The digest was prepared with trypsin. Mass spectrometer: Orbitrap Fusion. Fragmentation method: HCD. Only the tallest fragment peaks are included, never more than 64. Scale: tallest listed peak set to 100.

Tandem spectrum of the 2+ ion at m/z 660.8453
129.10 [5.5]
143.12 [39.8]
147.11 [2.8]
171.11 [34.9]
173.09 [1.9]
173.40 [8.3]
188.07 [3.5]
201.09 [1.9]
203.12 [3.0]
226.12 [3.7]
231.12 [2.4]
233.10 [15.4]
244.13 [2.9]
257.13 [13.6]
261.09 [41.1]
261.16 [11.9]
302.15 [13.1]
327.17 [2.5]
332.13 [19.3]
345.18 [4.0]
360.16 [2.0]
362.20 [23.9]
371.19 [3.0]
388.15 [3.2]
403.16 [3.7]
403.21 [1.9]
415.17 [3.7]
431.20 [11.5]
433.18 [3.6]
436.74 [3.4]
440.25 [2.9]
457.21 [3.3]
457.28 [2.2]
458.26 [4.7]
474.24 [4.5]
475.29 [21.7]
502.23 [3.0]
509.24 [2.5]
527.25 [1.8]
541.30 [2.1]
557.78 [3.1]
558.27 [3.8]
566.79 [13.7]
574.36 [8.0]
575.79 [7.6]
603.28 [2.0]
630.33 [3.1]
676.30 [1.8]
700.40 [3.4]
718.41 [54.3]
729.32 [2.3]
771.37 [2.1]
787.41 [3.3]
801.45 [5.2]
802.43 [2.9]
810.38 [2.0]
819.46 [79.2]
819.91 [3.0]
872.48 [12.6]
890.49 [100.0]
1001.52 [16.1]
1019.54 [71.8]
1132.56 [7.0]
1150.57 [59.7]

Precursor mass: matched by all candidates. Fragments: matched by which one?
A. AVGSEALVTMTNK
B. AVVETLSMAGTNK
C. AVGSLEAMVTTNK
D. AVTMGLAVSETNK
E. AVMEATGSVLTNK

E, peptide AVMEATGSVLTNK. b and y ions matched: 6 for A, 7 for B, 6 for C, 7 for D and 16 for E.

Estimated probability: 0.99
Fragment matches: 147.11 (y1), 261.16 (y2), 362.20 (y3), 475.29 (y4), 574.36 (y5), 718.41 (y7), 819.46 (y8), 890.49 (y9), 1019.54 (y10), 1150.57 (y11), 575.79 (y11^2), 171.11 (b2), 302.15 (b3), 431.20 (b4), 502.23 (b5), 603.28 (b6), 129.10 (y1-H2O), 244.13 (y2-NH3), 345.18 (y3-NH3), 457.28 (y4-H2O), 458.26 (y4-NH3), 700.40 (y7-H2O), 801.45 (y8-H2O), 802.43 (y8-NH3), 872.48 (y9-H2O), 436.74 (y9-H2O^2), 1001.52 (y10-H2O), 1132.56 (y11-H2O), 566.79 (y11-H2O^2), 729.32 (b8-H2O), 143.12 (a2), 474.24 (a5), 173.09 (int AT), 201.09 (int EA), 203.12 (int VM-CO), 231.12 (int VM), 233.10 (int ME-CO), 261.09 (int ME), 332.13 (int MEA), 360.16 (int VME), 433.18 (int MEAT)